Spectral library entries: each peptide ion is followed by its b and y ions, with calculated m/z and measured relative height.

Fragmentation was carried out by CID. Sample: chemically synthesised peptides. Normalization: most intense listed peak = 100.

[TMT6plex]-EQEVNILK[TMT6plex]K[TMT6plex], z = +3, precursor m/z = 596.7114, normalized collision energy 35
{359.213, 26} <b1>
{367.270, 11} <y2 2+>
{376.276, 40} <y1>
{423.812, 29} <y3 2+>
{480.355, 23} <y4 2+>
{487.271, 17} <b2>
{537.376, 34} <y5 2+>
{586.910, 50} <y6 2+>
{616.314, 43} <b3>
{651.431, 23} <y7 2+>
{706.929, 78} <b8 2+>
{715.382, 100} <b4>
{733.534, 33} <y2>
{829.425, 43} <b5>
{846.618, 23} <y3>
{942.509, 18} <b6>
{959.702, 3} <y4>
{1055.593, 13} <b7>
{1073.745, 11} <y5>
{1172.813, 2} <y6>

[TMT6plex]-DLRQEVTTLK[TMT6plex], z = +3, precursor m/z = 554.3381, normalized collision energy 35
{307.695, 6} <b3 2+>
{345.197, 32} <b1>
{346.231, 4} <y4 2+>
{371.724, 4} <b4 2+>
{376.276, 16} <y1>
{436.245, 18} <b5 2+>
{458.281, 22} <b2>
{485.780, 10} <b6 2+>
{489.360, 12} <y2>
{536.303, 6} <b7 2+>
{586.827, 6} <b8 2+>
{590.407, 10} <y3>
{614.382, 1} <b3>
{643.369, 4} <b9 2+>
{658.909, 100} <y9 2+>
{691.455, 16} <y4>
{790.524, 9} <y5>
{919.566, 1} <y6>
{970.552, 1} <b6>
{1047.625, 3} <y7>

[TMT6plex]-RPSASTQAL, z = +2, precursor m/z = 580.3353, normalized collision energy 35
{203.139, 3} <y2>
{321.200, 1} <b4 2+>
{331.198, 1} <y3>
{364.716, 2} <b5 2+>
{386.271, 11} <b1>
{415.240, 9} <b6 2+>
{432.245, 3} <y4>
{479.269, 100} <b7 2+>
{483.324, 3} <b2>
{514.788, 86} <b8 2+>
{641.393, 3} <b4>
{728.425, 3} <b5>
{774.399, 12} <y8>
{829.473, 5} <b6>
{957.531, 11} <b7>
{1028.569, 4} <b8>

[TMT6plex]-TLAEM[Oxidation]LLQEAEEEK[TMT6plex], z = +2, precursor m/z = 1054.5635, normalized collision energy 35
{376.276, 50} <y1>
{444.302, 25} <b2>
{505.318, 50} <y2>
{515.339, 50} <b3>
{634.361, 75} <y3>
{644.382, 75} <b4>
{763.404, 50} <y4>
{791.417, 50} <b5>
{834.441, 100} <y5>
{904.501, 50} <b6>
{963.483, 75} <y6>
{1017.585, 75} <b7>
{1091.542, 75} <y7>
{1145.644, 50} <b8>
{1204.626, 75} <y8>
{1274.686, 50} <b9>
{1317.710, 25} <y9>

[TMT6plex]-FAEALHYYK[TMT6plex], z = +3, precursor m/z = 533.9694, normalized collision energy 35
{351.705, 1} <y3 2+>
{376.276, 27} <y1>
{377.239, 6} <b1>
{420.234, 32} <y4 2+>
{448.276, 1} <b2>
{449.753, 100} <b6 2+>
{476.776, 3} <y5 2+>
{512.295, 10} <y6 2+>
{539.339, 49} <y2>
{576.816, 1} <y7 2+>
{577.318, 17} <b3>
{612.816, 13} <b8 2+>
{648.355, 23} <b4>
{702.402, 95} <y3>
{761.440, 99} <b5>
{839.461, 5} <y4>
{898.498, 5} <b6>

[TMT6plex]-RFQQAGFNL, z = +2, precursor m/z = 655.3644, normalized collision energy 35
{246.145, 5} <y2>
{386.271, 10} <b1>
{393.213, 5} <y3>
{395.232, 13} <b4 2+>
{430.751, 8} <b5 2+>
{450.235, 5} <y4>
{459.261, 10} <b6 2+>
{533.340, 46} <b2>
{589.817, 100} <b8 2+>
{661.398, 5} <b3>
{789.457, 10} <b4>
{860.494, 8} <b5>
{917.515, 10} <b6>
{1064.584, 15} <b7>

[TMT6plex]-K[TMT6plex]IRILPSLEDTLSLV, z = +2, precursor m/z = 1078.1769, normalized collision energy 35
{587.428, 3} <b1>
{633.937, 2} <b7 2+>
{690.479, 2} <b8 2+>
{700.512, 3} <b2>
{755.000, 13} <b9 2+>
{776.404, 2} <y7>
{784.967, 1} <y14 2+>
{812.514, 100} <b10 2+>
{856.613, 3} <b3>
{863.037, 28} <b11 2+>
{889.488, 2} <y8>
{919.579, 24} <b12 2+>
{963.095, 47} <b13 2+>
{969.697, 4} <b4>
{1019.637, 19} <b14 2+>
{1082.781, 4} <b5>
{1266.866, 1} <b7>
{1379.950, 3} <b8>
{1455.842, 2} <y13>
{1508.993, 2} <b9>
{1568.926, 2} <y14>
{1624.020, 2} <b10>
{1725.068, 1} <b11>

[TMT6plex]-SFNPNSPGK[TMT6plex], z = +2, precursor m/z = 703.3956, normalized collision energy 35
{317.202, 13} <b1>
{376.276, 16} <y1>
{414.742, 2} <y6 2+>
{433.297, 6} <y2>
{464.271, 21} <b2>
{530.350, 66} <y3>
{545.298, 4} <y8 2+>
{578.314, 88} <b3>
{617.382, 27} <y4>
{675.366, 13} <b4>
{731.425, 6} <y5>
{789.409, 18} <b5>
{828.478, 100} <y6>
{876.441, 39} <b6>
{942.521, 24} <y7>
{1030.516, 7} <b8>
{1089.589, 15} <y8>

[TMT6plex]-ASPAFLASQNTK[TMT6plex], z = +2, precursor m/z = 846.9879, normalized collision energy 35
{301.207, 26} <b1>
{376.276, 21} <y1>
{388.239, 52} <b2>
{477.323, 22} <y2>
{485.292, 2} <b3>
{556.329, 26} <b4>
{569.327, 3} <y8 2+>
{591.366, 32} <y3>
{653.372, 7} <y10 2+>
{696.888, 5} <y11 2+>
{703.398, 56} <b5>
{719.425, 21} <y4>
{806.457, 72} <y5>
{816.482, 63} <b6>
{877.494, 76} <y6>
{887.519, 44} <b7>
{974.551, 15} <b8>
{990.578, 48} <y7>
{1102.609, 12} <b9>
{1137.646, 30} <y8>
{1208.684, 8} <y9>
{1216.652, 15} <b10>
{1305.736, 100} <y10>
{1317.700, 13} <b11>
{1392.768, 44} <y11>

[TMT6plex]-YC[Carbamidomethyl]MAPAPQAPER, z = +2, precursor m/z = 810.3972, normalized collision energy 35
{349.185, 1} <y6 2+>
{384.704, 2} <y7 2+>
{393.234, 14} <b1>
{401.214, 6} <y3>
{472.251, 7} <y4>
{553.264, 30} <b2>
{600.310, 1} <y5>
{684.305, 48} <b3>
{697.363, 28} <y6>
{755.342, 85} <b4>
{768.400, 5} <y7>
{852.395, 5} <b5>
{865.453, 100} <y8>
{923.432, 45} <b6>
{936.490, 36} <y9>
{1067.530, 21} <y10>
{1148.543, 13} <b8>
{1219.580, 23} <b9>
{1227.561, 34} <y11>
{1445.675, 12} <b11>

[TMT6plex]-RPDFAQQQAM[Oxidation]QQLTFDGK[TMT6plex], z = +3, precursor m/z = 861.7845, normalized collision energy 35
{299.679, 9} <b3 2+>
{376.276, 14} <y1>
{386.271, 14} <b1>
{433.297, 68} <y2>
{472.761, 9} <b6 2+>
{548.324, 32} <y3>
{598.351, 45} <b3>
{600.820, 14} <b8 2+>
{636.338, 18} <b9 2+>
{656.842, 5} <y9 2+>
{695.393, 45} <y4>
{709.856, 14} <b10 2+>
{745.419, 5} <b4>
{773.885, 32} <b11 2+>
{796.440, 100} <y5>
{816.457, 14} <b5>
{820.419, 5} <y12 2+>
{837.915, 55} <b12 2+>
{894.457, 59} <b13 2+>
{909.524, 45} <y6>
{944.515, 27} <b6>
{944.980, 23} <b14 2+>
{993.501, 14} <y15 2+>
{1018.515, 14} <b15 2+>
{1037.583, 18} <y7>
{1072.574, 9} <b7>
{1076.028, 77} <b16 2+>
{1099.541, 14} <y17 2+>
{1165.641, 9} <y8>
{1200.632, 9} <b8>
{1271.669, 9} <b9>
{1312.677, 5} <y9>
{1383.714, 5} <y10>

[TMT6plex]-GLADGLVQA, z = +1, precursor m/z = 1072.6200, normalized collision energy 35
{400.276, 8} <b2>
{471.313, 10} <b3>
{586.340, 88} <b4>
{643.361, 23} <b5>
{756.445, 80} <b6>
{855.514, 100} <b7>
{983.572, 69} <b8>

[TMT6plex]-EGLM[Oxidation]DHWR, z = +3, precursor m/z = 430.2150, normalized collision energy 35
{175.119, 14} <y1>
{249.632, 86} <y3 2+>
{307.146, 14} <y4 2+>
{361.198, 86} <y2>
{380.663, 29} <y5 2+>
{416.234, 57} <b2>
{464.723, 29} <b6 2+>
{465.716, 14} <y7 2+>
{498.257, 43} <y3>
{529.318, 100} <b3>
{557.763, 14} <b7 2+>
{613.284, 57} <y4>
{791.381, 29} <b5>